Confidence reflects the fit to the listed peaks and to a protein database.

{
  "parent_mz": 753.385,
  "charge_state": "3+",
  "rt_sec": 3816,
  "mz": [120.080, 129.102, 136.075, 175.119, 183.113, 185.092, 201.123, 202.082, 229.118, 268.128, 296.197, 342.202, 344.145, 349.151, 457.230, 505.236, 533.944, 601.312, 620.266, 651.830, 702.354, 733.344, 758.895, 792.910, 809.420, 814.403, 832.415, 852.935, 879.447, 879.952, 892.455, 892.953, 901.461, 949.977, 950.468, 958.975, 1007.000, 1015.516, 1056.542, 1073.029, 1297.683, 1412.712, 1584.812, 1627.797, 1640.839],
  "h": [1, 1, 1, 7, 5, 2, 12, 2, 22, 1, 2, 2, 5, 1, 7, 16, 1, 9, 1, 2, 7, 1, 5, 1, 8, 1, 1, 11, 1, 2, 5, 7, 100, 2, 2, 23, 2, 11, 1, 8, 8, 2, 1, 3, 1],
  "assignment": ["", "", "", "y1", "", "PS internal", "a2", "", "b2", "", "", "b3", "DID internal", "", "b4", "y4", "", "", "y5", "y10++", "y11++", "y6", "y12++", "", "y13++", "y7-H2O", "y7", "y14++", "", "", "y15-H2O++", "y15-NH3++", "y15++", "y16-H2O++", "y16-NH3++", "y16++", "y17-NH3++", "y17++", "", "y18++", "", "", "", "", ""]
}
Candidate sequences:
* LDIDPSTITWQRVLDTNDR 99%
Monoisotopic mass: 2257.1339 Da; Cleavages seen: 14 of 18; Protein's organism: Homo sapiens; Neutral mass: 2257.133 Da

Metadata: Organism: Homo sapiens. The sample: strain: HAP1; material: cells; genotype: ADO knockout, transfected with JUNB-FLAG plasmid; health: chronic myelogenous leukemia derived cell line; treatment: non-targeting control siRNA; dose: 25 nM siRNA; medium: IMDM; extract: JUNB-FLAG immunoprecipitation (Flag-Trap), Arg-C digest. Precursors were fragmented using HCD; instrument: Orbitrap Eclipse.